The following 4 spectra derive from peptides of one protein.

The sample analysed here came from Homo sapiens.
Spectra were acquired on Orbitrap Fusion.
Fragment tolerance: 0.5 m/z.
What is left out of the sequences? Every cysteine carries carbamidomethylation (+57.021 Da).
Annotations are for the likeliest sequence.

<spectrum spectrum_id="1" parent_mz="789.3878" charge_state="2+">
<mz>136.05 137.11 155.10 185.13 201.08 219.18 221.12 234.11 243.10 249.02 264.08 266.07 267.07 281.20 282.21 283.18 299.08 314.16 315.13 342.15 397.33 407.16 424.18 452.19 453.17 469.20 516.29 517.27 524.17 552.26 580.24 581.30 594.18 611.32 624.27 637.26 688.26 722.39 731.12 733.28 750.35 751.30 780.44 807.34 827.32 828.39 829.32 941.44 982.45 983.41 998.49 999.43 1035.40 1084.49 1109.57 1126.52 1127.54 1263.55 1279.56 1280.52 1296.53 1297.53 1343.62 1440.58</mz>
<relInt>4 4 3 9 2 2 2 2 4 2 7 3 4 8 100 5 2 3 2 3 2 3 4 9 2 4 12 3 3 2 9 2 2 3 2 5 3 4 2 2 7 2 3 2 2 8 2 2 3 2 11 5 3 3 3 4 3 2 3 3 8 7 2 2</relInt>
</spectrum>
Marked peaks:
y2	282.21
y9	998.49
y1	185.13
b5	580.24
b4	452.19
b12	1296.53
y7	828.39
b7	750.35
y2-H2O	264.08
b12 isotope	1297.53
b6	637.26
y9 isotope	999.43
y10	1126.52
a4	424.18
a7	722.39
precursor-H2O 2+	780.44
b12-NH3	1279.56
y10 isotope	1127.54
y10-NH3	1109.57
b12-NH3 isotope	1280.52
b8	807.34
b7 isotope	751.30
y7 isotope	829.32
y3	397.33
b5 isotope	581.30
b4 isotope	453.17
a5	552.26
b7-NH3	733.28
y5	624.27
Sequences that fit:
  ANEHQGIGFLNDPR(+10) (prob. 99%)

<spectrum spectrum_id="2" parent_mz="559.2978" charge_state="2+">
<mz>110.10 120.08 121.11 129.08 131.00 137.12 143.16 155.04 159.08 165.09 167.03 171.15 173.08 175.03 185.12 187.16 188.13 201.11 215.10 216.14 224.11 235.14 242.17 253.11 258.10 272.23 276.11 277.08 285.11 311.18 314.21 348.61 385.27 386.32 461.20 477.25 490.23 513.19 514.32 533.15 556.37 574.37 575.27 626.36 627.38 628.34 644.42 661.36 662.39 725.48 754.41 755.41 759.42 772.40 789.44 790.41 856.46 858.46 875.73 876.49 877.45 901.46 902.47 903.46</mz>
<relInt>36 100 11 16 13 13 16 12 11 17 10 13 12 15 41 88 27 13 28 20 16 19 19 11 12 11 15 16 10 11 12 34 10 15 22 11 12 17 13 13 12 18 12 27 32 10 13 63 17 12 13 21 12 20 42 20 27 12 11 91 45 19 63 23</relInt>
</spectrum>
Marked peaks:
imm. F	120.08
y7	876.49
y5	661.36
y7 isotope	877.45
y6	789.44
y1	185.12
y3	461.20
y6-NH3	772.40
y6 isotope	790.41
b3	242.17
y4	574.37
y5 isotope	662.39
b2	129.08
b3-H2O	224.11
y7-H2O	858.46
y2	314.21
y4-H2O	556.37
b4-H2O	311.18
Sequences that fit:
  AGLSQSLFER(+10) (prob. 99%)

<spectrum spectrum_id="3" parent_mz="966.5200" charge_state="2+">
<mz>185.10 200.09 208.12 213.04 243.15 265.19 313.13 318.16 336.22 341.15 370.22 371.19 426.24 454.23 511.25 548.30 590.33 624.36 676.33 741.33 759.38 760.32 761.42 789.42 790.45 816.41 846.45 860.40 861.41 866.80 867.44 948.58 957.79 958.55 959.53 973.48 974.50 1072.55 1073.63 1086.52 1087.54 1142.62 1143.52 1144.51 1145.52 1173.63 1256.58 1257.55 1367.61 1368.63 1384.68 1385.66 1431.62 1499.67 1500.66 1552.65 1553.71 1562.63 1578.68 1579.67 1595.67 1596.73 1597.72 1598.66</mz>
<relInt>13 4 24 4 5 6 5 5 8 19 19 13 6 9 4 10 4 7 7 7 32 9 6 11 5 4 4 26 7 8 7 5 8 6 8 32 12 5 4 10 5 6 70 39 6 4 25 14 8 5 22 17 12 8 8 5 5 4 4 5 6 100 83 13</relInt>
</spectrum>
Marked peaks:
y14	1596.73
y14 isotope	1597.72
y10	1143.52
y10 isotope	1144.51
y8	973.48
y6	759.38
y7	860.40
y11	1256.58
y12	1384.68
y3	370.22
y12 isotope	1385.66
y11 isotope	1257.55
y1	185.10
y8 isotope	974.50
b8	789.42
b6	548.30
y9	1086.52
y6 isotope	760.32
y12-NH3	1367.61
y13 isotope	1500.66
y13	1499.67
b10	959.53
b4	336.22
y7 isotope	861.41
b7	676.33
b4-H2O	318.16
b11	1072.55
y2	313.13
y12-NH3 isotope	1368.63
b8 isotope	790.45
y9 isotope	1087.54
b9	846.45
b12	1173.63
b11 isotope	1073.63
b3	200.09
Sequences that fit:
  AGAK(+8)PDQIGIITPYEGQR(+10) (prob. 99%)

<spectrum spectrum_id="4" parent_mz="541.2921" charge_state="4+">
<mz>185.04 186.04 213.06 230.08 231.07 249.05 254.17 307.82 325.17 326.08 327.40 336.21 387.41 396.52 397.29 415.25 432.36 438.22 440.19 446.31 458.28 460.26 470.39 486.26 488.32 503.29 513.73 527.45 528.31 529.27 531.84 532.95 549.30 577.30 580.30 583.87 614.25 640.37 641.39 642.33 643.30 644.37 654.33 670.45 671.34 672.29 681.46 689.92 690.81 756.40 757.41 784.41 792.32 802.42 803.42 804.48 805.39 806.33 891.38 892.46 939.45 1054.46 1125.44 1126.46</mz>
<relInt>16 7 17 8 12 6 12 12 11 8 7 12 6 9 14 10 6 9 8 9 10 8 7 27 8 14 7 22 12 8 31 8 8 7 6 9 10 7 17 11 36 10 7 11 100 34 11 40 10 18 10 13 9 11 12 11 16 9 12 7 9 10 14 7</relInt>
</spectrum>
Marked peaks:
b6	671.34
y12 2+	689.92
a6	643.30
b6 isotope	672.29
b4	486.26
y9 2+	527.45
a7	756.40
y11 2+	641.39
b3-H2O	397.29
b7	784.41
b5 2+	307.82
y2	254.17
b6 2+	336.21
y7	802.42
y3	325.17
a4	458.28
b3	415.25
b5	614.25
y8	939.45
y10 2+	583.87
y12 3+	460.26
y4	488.32
b6-NH3	654.33
Sequences that fit:
  R(+10)FTAQGLPDLNHSQVYAVK(+8) (prob. 99%)

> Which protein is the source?
Regulator of nonsense transcripts 1 (UPF1, Q92900).

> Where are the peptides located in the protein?
RFTAQGLPDLNHSQVYAVK (473-491), AGLSQSLFER (689-698), AGAKPDQIGIITPYEGQR (794-811), ANEHQGIGFLNDPR (855-868).

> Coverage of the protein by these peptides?
5% (61 of 1129 residues).